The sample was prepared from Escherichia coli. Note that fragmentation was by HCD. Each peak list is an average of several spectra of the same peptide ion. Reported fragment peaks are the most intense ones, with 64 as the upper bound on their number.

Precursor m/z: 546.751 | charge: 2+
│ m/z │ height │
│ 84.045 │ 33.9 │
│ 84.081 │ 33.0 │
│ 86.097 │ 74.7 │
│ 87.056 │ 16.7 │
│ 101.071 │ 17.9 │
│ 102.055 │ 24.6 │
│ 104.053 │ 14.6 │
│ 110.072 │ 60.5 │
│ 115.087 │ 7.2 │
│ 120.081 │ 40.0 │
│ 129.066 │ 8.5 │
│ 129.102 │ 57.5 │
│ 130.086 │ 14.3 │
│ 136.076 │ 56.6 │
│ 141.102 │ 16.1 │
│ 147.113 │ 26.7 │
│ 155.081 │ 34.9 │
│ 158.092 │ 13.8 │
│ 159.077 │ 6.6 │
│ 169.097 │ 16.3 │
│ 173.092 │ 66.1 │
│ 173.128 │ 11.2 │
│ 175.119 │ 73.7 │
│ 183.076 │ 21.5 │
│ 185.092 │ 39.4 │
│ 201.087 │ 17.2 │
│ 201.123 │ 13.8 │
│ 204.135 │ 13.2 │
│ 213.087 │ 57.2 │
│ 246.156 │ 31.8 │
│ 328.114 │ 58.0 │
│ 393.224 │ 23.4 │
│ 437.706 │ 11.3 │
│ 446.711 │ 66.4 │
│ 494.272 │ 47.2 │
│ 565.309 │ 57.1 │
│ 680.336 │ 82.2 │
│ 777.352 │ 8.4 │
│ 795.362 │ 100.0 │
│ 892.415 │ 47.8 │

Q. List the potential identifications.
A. EAPDDATFAR
How sure: 0.99

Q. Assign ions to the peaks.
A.
y7	795.36
y6	680.34
y1	175.12
y8++	446.71
a2	173.09
internal PDD	328.11
internal PD	213.09
y5	565.31
y8	892.42
y4	494.27
imm F	120.08
internal PD-CO	185.09
imm E-H2O	84.05
y2	246.16
a1	102.06
y3	393.22
b2-H2O	183.08
b2	201.09
internal AP	169.10
internal AP-CO	141.10
y1-NH3	158.09
y8-H2O++	437.71
y7-H2O	777.35

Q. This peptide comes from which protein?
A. Protein YnjB (ynjB, P76223), residues 213 to 222.

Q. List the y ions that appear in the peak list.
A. y1, y2, y3, y4, y5, y6, y7 and y8.